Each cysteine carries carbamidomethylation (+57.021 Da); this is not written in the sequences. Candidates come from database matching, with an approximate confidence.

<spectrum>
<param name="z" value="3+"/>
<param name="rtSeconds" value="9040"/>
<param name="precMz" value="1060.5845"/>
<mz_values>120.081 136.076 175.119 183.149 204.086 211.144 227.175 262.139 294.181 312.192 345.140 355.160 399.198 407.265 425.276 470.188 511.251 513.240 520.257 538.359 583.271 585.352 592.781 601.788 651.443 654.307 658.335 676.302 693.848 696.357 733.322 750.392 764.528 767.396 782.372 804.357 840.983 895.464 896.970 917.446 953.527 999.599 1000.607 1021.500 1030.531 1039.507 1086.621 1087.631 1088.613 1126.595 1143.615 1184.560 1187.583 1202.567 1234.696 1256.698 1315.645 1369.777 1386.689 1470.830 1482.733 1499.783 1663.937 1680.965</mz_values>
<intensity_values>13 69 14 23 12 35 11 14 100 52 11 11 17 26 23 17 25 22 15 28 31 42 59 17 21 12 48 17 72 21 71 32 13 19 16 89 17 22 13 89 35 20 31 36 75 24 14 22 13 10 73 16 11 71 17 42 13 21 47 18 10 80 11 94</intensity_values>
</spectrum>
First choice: PLEQDIAQGSYIALPLTLLLLLAGYNHDK (55%); else LPEQDIAQGSYIALPLTLLLLLAGYNHDK (15%)
Two adjacent residues could be the other way round.
Neutral mass: 3178.732 Da
Peak assignments for the first candidate:
| m/z | ion |
|---|---|
| 136.076 | immonium Y |
| 183.149 | a2 |
| 211.144 | b2 |
| 227.175 | internal LL |
| 262.139 | y2 |
| 312.192 | a3 |
| 399.198 | y3 |
| 425.276 | internal LPLT |
| 513.240 | y4 |
| 538.359 | internal PLTLL |
| 583.271 | b5 |
| 651.443 | internal PLTLLL |
| 676.302 | y5 |
| 696.357 | b6 |
| 733.322 | y6 |
| 767.396 | b7 |
| 804.357 | y7 |
| 840.983 | y15++ |
| 917.446 | y8 |
| 1021.500 | b10-H2O |
| 1030.531 | y9 |
| 1039.507 | b10 |
| 1126.595 | y10-NH3 |
| 1143.615 | y10 |
| 1184.560 | b11-H2O |
| 1202.567 | b11 |
| 1256.698 | y11 |
| 1315.645 | b12 |
| 1369.777 | y12 |
| 1386.689 | b13 |
| 1470.830 | y13 |
| 1482.733 | b14-NH3 |
| 1499.783 | b14 |
| 1663.937 | y15-NH3 |
| 1680.965 | y15 |

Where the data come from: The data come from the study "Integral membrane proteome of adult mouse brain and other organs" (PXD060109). Species sampled: Mus musculus. Conditions of this sample: genotype: wild type; material: intestine; extract: integral membrane fraction (carbonate-extracted); time: adult. Digestion enzyme: trypsin.